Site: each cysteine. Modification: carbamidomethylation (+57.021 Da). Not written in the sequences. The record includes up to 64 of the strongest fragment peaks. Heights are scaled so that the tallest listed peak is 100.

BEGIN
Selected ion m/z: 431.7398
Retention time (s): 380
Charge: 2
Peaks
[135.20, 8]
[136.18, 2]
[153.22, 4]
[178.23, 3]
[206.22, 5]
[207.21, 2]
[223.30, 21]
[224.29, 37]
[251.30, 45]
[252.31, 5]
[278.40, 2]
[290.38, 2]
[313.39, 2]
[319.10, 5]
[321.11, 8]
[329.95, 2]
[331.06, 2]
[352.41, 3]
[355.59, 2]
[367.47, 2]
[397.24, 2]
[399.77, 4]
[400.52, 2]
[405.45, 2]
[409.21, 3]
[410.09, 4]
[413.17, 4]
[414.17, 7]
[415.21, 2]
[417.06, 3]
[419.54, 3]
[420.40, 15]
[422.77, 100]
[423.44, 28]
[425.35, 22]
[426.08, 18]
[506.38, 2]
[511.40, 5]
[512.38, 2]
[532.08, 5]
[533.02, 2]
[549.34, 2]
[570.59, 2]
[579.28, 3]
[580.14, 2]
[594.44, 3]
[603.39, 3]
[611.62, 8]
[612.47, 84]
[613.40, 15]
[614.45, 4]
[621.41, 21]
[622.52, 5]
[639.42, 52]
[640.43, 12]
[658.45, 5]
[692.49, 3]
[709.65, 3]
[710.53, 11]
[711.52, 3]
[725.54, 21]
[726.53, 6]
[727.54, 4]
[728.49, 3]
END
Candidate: HLTASEAK[+6.0201]
Match confidence: near certain, 99%
Other possibilities: none close
Mods: a heavy SILAC label on K8
Elemental formula: C30[13C]6H61N11O13
Error: -0.1 ppm
Cleavages seen: 5 of 7
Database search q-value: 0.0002
Protein's organism: Homo sapiens
Precursor neutral mass: 861.465 Da
Marked peaks: 135.20 (y(1)-H2O); 153.22 (y(1)); 223.30 (a(2)); 224.29 (y(2)); 251.30 (b(2)); 352.41 (b(3)); 422.77 (prec-H2O(2+)); 511.40 (y(5)); 512.38 (y(5)+i); 594.44 (y(6)-H2O); 612.47 (y(6)); 613.40 (y(6)+i); 621.41 (b(6)-H2O); 622.52 (b(6)-H2O+i); 639.42 (b(6)); 640.43 (b(6)+i); 692.49 (b(7)-H2O); 710.53 (b(7)); 711.52 (b(7)+i); 725.54 (y(7)); 726.53 (y(7)+i)

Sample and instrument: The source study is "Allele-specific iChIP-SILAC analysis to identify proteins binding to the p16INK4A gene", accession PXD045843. The sample originates from Homo sapiens. Conditions of this sample: strain: HCT116; material: cells; treatment: anti-FLAG immunoprecipitation (iChIP of p16INK4A locus). Proteolysis: trypsin. For these measurements the instrument was LTQ Orbitrap Velos and fragmentation was done by CID. Low-resolution MS/MS; allow 0.5 m/z on fragment masses.